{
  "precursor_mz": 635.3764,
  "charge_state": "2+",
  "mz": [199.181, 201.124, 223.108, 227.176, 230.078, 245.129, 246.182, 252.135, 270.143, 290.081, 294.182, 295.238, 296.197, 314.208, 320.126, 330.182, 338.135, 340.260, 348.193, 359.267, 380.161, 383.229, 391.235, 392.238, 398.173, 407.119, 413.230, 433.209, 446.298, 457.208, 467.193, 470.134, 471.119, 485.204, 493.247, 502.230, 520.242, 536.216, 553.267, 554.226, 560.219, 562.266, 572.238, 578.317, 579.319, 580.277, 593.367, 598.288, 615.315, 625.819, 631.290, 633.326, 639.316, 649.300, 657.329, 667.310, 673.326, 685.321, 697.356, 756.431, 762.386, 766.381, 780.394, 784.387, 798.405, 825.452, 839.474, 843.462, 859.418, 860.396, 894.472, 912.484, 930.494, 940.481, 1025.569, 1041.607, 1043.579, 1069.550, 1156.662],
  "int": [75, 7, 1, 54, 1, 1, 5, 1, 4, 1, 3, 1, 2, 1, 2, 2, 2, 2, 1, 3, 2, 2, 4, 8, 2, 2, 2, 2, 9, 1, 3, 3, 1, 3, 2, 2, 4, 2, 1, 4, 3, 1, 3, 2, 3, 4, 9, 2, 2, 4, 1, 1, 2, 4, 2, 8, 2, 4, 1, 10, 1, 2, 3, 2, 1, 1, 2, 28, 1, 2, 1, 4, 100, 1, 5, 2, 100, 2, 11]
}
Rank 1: LLISSYFSIVK
Match probability: 0.99
Modified residues: none; Precursor error: +0.2 ppm; Bonds covered: 9 of 10; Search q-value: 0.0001
Annotation: y2 = 246.182, y3 = 359.267, y4 = 446.298, y5 = 593.367, y6 = 756.431, y7 = 843.462, y8 = 930.494, y9 = 1043.579, y10 = 1156.662, b2 = 227.176, b3 = 340.260, y7-H2O = 825.452, y7-H2O 2+ = 413.230, y8-H2O = 912.484, y9-H2O = 1025.569, a2 = 199.181, internal IS = 201.124, internal LIS-H2O = 296.197, internal LIS = 314.208, internal SSY-H2O = 320.126, internal FSI-H2O = 330.182, internal SSY = 338.135, internal FSI = 348.193, internal SYF-H2O = 380.161, internal SYF = 398.173, internal SSYF = 485.204

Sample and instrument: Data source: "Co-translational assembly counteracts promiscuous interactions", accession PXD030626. Species: Saccharomyces cerevisiae. The sample: material: affinity pull-down eluate. The protease here was trypsin. These spectra were measured on Orbitrap Fusion Lumos. Fragment peaks have been charge-reduced to 1+ wherever their charge could be determined.